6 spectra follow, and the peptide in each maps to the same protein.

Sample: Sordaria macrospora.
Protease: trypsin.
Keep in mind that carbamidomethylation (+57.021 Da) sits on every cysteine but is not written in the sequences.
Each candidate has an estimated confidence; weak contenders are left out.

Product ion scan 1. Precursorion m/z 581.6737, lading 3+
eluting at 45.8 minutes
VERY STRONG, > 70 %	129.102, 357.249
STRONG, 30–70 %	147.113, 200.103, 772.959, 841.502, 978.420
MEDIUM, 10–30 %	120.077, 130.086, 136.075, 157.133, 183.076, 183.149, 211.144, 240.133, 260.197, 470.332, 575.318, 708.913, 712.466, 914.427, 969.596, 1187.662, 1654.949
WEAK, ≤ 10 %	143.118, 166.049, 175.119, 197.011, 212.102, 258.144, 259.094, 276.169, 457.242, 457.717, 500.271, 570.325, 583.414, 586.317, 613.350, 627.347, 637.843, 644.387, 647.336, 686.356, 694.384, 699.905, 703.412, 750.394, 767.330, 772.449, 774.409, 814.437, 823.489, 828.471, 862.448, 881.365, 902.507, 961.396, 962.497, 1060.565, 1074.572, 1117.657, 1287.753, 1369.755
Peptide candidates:
1) AQKEGLFKEEILPLK (99%)
Interpreted peaks: 147.113 = y1, 260.197 = y2, 357.249 = y3, 470.332 = y4, 583.414 = y5, 712.466 = y6, 841.502 = y7, 969.596 = y8, 200.103 = b2, 457.242 = b4, 627.347 = b6, 774.409 = b7, 902.507 = b8, 129.102 = y1-H2O, 130.086 = y1-NH3, 823.489 = y7-H2O, 1654.949 = y14-NH3, 183.076 = b2-NH3, 183.149 = internal LP-CO, 211.144 = internal LP, 240.133 = internal KE-H2O, 258.144 = internal KE, 259.094 = internal EE, 276.169 = internal FK, 500.271 = internal KEEI

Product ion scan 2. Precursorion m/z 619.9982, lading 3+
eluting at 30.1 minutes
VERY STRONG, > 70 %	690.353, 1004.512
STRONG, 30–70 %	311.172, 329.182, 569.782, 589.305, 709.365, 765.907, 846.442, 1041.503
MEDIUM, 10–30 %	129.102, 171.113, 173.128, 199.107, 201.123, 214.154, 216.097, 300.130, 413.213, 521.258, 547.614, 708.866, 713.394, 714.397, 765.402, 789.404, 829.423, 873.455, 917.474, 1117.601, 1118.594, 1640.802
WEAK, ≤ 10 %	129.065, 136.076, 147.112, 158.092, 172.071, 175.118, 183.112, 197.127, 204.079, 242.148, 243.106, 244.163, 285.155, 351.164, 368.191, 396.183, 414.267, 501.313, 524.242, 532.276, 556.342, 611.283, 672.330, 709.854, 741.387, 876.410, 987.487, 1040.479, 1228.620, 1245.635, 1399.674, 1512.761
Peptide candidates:
1) LSQIGNQISAGVTGGGRDK (99%)
Interpreted peaks: 147.112 = y1, 532.276 = y5, 589.305 = y6, 690.353 = y7, 846.442 = y9, 917.474 = y10, 1004.512 = y11, 1117.601 = y12, 1245.635 = y13, 708.866 = y15(2+), 765.402 = y16(2+), 829.423 = y17(2+), 201.123 = b2, 329.182 = b3, 741.387 = b7, 129.102 = y1-H2O, 672.330 = y7-H2O, 987.487 = y11-NH3, 1228.620 = y13-NH3, 1399.674 = y15-NH3, 1512.761 = y16-NH3, 183.112 = b2-H2O, 311.172 = b3-H2O, 173.128 = a2, 713.394 = a7, 129.065 = internal AG, 171.113 = internal IG, 172.071 = internal GN, 214.154 = internal QI-CO, 216.097 = internal SQ, 242.148 = internal QI, 243.106 = internal NQ, 285.155 = internal IGN, 300.130 = internal GNQ, 413.213 = internal QIGN

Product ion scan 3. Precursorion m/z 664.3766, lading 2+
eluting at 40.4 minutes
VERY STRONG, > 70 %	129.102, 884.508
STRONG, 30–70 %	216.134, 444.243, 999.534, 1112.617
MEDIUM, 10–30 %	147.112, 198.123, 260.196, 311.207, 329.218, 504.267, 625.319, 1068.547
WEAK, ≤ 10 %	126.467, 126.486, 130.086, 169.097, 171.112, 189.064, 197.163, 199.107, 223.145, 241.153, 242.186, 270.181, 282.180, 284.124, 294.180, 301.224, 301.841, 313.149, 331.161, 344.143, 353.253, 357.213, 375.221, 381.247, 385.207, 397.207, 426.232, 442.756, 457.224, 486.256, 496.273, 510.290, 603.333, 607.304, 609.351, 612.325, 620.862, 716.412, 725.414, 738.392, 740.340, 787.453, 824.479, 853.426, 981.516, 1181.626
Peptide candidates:
1) SKIDPALVEDIK (99%)
Interpreted peaks: 147.112 = y1, 260.196 = y2, 375.221 = y3, 504.267 = y4, 603.333 = y5, 716.412 = y6, 787.453 = y7, 884.508 = y8, 442.756 = y8(2+), 999.534 = y9, 1112.617 = y10, 620.862 = y11(2+), 216.134 = b2, 329.218 = b3, 444.243 = b4, 612.325 = b6, 725.414 = b7, 824.479 = b8, 1068.547 = b10, 1181.626 = b11, 129.102 = y1-H2O, 130.086 = y1-NH3, 242.186 = y2-H2O, 357.213 = y3-H2O, 486.256 = y4-H2O, 981.516 = y9-H2O, 198.123 = b2-H2O, 199.107 = b2-NH3, 311.207 = b3-H2O, 426.232 = b4-H2O, 301.224 = a3, 169.097 = internal PA, 282.180 = internal PAL, 284.124 = internal DPA, 344.143 = internal VED, 381.247 = internal PALV, 397.207 = internal IDPA, 457.224 = internal LVED, 510.290 = internal PALVE, 625.319 = internal PALVED

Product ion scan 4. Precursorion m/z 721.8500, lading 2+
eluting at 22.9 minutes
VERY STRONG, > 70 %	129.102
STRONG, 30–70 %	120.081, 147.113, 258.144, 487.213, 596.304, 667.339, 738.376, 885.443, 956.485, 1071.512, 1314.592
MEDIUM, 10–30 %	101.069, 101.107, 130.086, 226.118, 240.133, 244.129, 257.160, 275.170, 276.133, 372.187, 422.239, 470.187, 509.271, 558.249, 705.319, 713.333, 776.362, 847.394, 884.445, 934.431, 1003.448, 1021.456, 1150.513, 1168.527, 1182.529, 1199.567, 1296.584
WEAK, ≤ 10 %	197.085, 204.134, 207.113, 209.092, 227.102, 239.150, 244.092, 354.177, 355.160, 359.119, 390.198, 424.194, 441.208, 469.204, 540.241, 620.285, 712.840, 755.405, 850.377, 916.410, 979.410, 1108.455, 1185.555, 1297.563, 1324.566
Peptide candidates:
1) KDQDAFAASSFQK (99%)
Interpreted peaks: 147.113 = y1, 275.170 = y2, 422.239 = y3, 509.271 = y4, 596.304 = y5, 667.339 = y6, 738.376 = y7, 885.443 = y8, 956.485 = y9, 1071.512 = y10, 1199.567 = y11, 1314.592 = y12, 244.129 = b2, 372.187 = b3, 487.213 = b4, 558.249 = b5, 705.319 = b6, 776.362 = b7, 847.394 = b8, 934.431 = b9, 1021.456 = b10, 1168.527 = b11, 1296.584 = b12, 129.102 = y1-H2O, 130.086 = y1-NH3, 257.160 = y2-H2O, 258.144 = y2-NH3, 1297.563 = y12-NH3, 226.118 = b2-H2O, 227.102 = b2-NH3, 354.177 = b3-H2O, 355.160 = b3-NH3, 469.204 = b4-H2O, 470.187 = b4-NH3, 540.241 = b5-H2O, 916.410 = b9-H2O, 1003.448 = b10-H2O, 1150.513 = b11-H2O, 101.107 = a1, 712.840 = parent-H2O(2+), 713.333 = parent-NH3(2+), 244.092 = internal DQ, 276.133 = internal FQ, 359.119 = internal DQD, 120.081 = Imm-F

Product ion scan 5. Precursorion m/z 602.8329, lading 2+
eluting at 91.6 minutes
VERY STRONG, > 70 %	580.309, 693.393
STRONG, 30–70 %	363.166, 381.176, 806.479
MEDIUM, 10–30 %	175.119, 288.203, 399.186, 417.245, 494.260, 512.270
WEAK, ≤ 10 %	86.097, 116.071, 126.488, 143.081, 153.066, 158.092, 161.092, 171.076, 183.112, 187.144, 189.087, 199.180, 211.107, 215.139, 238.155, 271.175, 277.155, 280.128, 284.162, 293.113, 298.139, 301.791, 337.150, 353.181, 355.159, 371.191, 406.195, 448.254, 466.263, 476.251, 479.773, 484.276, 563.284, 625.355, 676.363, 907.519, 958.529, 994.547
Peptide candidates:
1) (pyro)-QVSTLLYELR (99%)
Interpreted peaks: 175.119 = y1, 288.203 = y2, 417.245 = y3, 580.309 = y4, 693.393 = y5, 806.479 = y6, 907.519 = y7, 994.547 = y8, 211.107 = b2, 298.139 = b3, 399.186 = b4, 512.270 = b5, 625.355 = b6, 158.092 = y1-NH3, 271.175 = y2-NH3, 563.284 = y4-NH3, 676.363 = y5-NH3, 280.128 = b3-H2O, 381.176 = b4-H2O, 494.260 = b5-H2O, 183.112 = a2, 371.191 = a4, 484.276 = a5, 161.092 = internal ST-CO, 171.076 = internal ST-H2O, 187.144 = internal TL-CO, 189.087 = internal ST, 215.139 = internal TL, 277.155 = internal LY, 293.113 = internal YE, 406.195 = internal LYE, 86.097 = Imm-L/I

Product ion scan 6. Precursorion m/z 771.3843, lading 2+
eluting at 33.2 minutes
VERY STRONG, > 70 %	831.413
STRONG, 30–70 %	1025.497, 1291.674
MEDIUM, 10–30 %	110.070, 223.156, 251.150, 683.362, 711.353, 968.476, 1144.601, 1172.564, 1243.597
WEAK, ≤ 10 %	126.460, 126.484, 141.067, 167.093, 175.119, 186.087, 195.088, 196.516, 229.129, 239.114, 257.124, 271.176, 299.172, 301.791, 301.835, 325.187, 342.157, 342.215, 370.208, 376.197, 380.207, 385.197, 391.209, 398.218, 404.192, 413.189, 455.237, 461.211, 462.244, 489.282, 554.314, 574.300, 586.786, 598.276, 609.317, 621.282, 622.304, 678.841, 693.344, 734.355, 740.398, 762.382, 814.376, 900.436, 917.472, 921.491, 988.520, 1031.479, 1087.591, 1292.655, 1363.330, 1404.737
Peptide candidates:
1) GGAIAFGHPLGCTGAR (99%)
Interpreted peaks: 175.119 = y1, 621.282 = y6, 734.355 = y7, 831.413 = y8, 968.476 = y9, 1025.497 = y10, 1172.564 = y11, 586.786 = y11(2+), 1243.597 = y12, 622.304 = y12(2+), 678.841 = y13(2+), 186.087 = b3, 299.172 = b4, 370.208 = b5, 574.300 = b7, 711.353 = b8, 921.491 = b10, 229.129 = y2-NH3, 693.344 = b8-H2O, 271.176 = a4, 342.215 = a5, 683.362 = a8, 762.382 = parent-H2O(2+), 167.093 = internal GH-CO, 195.088 = internal GH, 342.157 = internal FGH, 110.070 = Imm-H

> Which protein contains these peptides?
acetyl-CoA C-acyltransferase (SMACR_03432, A0A8S8ZM99).

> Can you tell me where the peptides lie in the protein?
LSQIGNQISAGVTGGGRDK (7-25), SKIDPALVEDIK (72-83), KDQDAFAASSFQK (194-206), AQKEGLFKEEILPLK (210-224), GGAIAFGHPLGCTGAR (368-383), QVSTLLYELR (384-393).

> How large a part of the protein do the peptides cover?
Sequence coverage is 20% (85 of 419 residues).